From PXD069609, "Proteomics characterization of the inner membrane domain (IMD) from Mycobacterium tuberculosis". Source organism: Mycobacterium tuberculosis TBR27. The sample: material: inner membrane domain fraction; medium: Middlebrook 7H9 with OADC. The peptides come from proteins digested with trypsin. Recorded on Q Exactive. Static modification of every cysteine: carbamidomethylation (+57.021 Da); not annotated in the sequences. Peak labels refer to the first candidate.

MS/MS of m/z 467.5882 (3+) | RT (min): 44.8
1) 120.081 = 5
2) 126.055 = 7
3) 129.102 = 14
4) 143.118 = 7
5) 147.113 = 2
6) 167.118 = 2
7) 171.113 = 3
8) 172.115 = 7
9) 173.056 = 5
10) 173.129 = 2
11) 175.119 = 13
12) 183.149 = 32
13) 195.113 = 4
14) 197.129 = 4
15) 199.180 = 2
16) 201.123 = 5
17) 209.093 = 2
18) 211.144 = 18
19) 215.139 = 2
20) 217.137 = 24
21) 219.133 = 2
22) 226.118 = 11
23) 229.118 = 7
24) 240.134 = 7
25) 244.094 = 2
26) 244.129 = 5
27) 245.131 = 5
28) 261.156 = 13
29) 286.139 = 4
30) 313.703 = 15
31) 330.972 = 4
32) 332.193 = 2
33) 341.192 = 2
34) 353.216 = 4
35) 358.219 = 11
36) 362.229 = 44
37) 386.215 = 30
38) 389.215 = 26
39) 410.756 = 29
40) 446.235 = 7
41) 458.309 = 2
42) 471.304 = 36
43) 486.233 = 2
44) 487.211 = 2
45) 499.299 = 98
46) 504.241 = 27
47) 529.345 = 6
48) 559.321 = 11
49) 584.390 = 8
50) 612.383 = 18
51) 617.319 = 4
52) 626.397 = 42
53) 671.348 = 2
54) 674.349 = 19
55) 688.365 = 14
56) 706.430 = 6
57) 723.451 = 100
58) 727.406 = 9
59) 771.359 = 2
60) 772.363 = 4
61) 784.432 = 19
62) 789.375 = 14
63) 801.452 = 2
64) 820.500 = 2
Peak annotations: 499.299 [b(5)], 471.304 [a(5)], 386.215 [b(4)], 504.241 [y(5)], 389.215 [y(4)], 674.349 [y(7)], 784.432 [b(8)], 612.383 [b(6)], 129.102 [y(1)-H2O], 789.375 [y(8)], 261.156 [y(2)], 358.219 [a(4)], 727.406 [b(7)], 584.390 [a(6)], 244.129 [y(2)-NH3], 195.113 [y(4)^2+], 286.139 [LDG internal], 771.359 [y(8)-H2O], 147.113 [y(1)], 332.193 [y(3)], 486.233 [y(5)-H2O], 487.211 [y(5)-NH3], 244.094 [DGA internal]
Proposed sequence: RASALLDGLDGANK
Estimated confidence: firm, 99%
Precursor error: +0.6 ppm; Intensity explained: 44%; Bonds covered: 10 of 13; Precursor neutral mass: 1399.743 Da
Looks chimeric with: LPPPAAVLR (2+), giving 175.119 [y(1)], 211.144 [b(2)], 458.309 [y(4)], 529.345 [y(5)], 626.397 [y(6)], 723.451 [y(7)], 820.500 [y(8)]